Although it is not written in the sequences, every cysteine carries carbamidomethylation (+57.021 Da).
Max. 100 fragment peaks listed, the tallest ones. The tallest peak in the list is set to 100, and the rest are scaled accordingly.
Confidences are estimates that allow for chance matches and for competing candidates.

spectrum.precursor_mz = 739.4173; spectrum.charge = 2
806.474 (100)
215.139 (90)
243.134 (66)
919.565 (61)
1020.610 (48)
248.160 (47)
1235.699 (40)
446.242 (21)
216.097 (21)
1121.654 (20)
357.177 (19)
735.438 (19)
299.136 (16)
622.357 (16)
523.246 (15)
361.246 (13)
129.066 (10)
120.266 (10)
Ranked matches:
1. IENTTIAINFITK	99%
Mass error: +0.8 ppm; Share of listed intensity explained: 92%; Bond coverage: 9 of 12; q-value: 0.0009; Observed mass: 1476.820 Da; Order taken from the database: I1-E2, N9-F10, T12-K13
Labelled peaks: y7 806.474 | a2 215.139 | b2 243.134 | y8 919.565 | y9 1020.610 | y2 248.160 | y11 1235.699 | int AINF 446.242 | int NT 216.097 | y10 1121.654 | b3 357.177 | y6 735.438 | y5 622.357 | y3 361.246

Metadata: The proteins packaged in purified particles of medusavirus, a large DNA virus from hot spring water that infects Acanthamoeba, were identified. A single shotgun proteomics run of the purified virions was acquired. Recorded for this sample: organism: Medusavirus; material: purified virus particles; extract: whole virion proteins, tryptic digest; genome: AP018495. Digestion was done with trypsin. Instrument = Q Exactive Plus.